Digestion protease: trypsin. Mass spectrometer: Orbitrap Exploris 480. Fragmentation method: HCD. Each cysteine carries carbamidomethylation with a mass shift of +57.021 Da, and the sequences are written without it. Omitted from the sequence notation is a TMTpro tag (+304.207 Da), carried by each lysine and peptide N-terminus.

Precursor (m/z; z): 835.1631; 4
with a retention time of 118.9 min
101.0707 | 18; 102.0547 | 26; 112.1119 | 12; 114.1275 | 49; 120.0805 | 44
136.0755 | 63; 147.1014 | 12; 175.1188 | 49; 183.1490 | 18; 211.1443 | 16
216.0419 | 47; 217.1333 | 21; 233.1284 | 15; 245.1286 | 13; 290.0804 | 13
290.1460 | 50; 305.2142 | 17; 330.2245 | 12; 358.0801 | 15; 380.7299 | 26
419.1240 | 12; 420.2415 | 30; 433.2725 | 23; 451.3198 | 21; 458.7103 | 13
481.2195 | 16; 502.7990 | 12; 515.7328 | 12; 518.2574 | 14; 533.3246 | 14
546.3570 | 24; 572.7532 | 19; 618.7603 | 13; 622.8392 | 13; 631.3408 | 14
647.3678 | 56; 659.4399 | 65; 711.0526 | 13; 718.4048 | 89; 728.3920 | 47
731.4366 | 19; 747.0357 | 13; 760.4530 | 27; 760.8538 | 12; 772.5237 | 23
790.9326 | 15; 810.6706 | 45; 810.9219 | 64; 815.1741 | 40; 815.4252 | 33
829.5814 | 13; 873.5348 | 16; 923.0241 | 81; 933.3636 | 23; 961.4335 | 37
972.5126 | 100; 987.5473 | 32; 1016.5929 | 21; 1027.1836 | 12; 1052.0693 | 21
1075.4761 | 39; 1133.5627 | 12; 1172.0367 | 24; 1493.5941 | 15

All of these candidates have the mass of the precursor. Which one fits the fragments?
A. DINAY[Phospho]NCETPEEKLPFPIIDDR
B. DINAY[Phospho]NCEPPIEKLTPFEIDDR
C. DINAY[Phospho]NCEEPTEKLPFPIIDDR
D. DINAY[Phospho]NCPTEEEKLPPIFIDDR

Which one? C, DINAY[Phospho]NCEEPTEKLPFPIIDDR. Matched b and y ions by option: 14 for A, 11 for B, 16 for C and 11 for D.

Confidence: confident, 99%
Peak labels: 102.0547 immonium E, 120.0805 immonium F, 136.0755 immonium Y, 175.1188 y1, 183.1490 int. LP-CO, 211.1443 int. LP, 216.0419 immonium Y(ph), 217.1333 int. PF-CO, 245.1286 int. PF, 290.0804 int. CE, 290.1460 y2, 305.2142 intact tag, 358.0801 int. Y[Phospho]N, 419.1240 int. CEE, 420.2415 b1, 518.2574 y4, 533.3246 b2, 631.3408 y5, 647.3678 b3, 718.4048 b4, 728.3920 y6, 760.4530 int. PTEK, 810.6706 prec-H3PO4⁴⁺, 810.9219 prec-H3PO4⁴⁺+i, 873.5348 int. PTEKL, 923.0241 y13²⁺, 961.4335 b5, 972.5126 y8, 987.5473 y14²⁺, 1052.0693 y15²⁺, 1075.4761 b6, 1493.5941 b9